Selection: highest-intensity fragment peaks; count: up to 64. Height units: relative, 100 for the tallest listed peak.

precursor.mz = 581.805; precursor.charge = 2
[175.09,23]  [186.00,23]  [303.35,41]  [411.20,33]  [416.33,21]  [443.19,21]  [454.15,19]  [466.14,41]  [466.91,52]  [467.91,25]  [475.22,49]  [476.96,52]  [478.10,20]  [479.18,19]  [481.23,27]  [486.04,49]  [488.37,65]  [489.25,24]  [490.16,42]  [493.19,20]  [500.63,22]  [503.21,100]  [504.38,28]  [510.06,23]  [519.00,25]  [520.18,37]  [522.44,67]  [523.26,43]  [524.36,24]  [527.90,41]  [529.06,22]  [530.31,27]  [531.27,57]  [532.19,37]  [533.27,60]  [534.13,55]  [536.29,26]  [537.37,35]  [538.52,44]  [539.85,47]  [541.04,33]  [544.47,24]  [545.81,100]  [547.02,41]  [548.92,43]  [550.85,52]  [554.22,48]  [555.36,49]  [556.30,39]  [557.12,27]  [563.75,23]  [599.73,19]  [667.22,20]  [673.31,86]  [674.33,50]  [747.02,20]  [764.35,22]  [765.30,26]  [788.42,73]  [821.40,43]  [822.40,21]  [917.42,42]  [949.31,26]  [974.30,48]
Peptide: TSGEDVASLKR
Confidence: 0.99
Modifications: none
Matched intensity: 23%
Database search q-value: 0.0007
Peak labels: 175.09 [y1], 416.33 [y3], 503.21 [y4], 673.31 [y6], 788.42 [y7], 917.42 [y8], 974.30 [y9], 531.27 [y10^2], 490.16 [b5], 504.38 [y4 13C], 674.33 [y6 13C]

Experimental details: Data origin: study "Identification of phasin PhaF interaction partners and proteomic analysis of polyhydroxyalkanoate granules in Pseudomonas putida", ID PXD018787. The sample under study is from Pseudomonas putida KT2440. The digesting enzyme was trypsin. Which instrument and fragmentation? LTQ Orbitrap Velos and CID. Fragment m/z values are accurate only to about 0.5.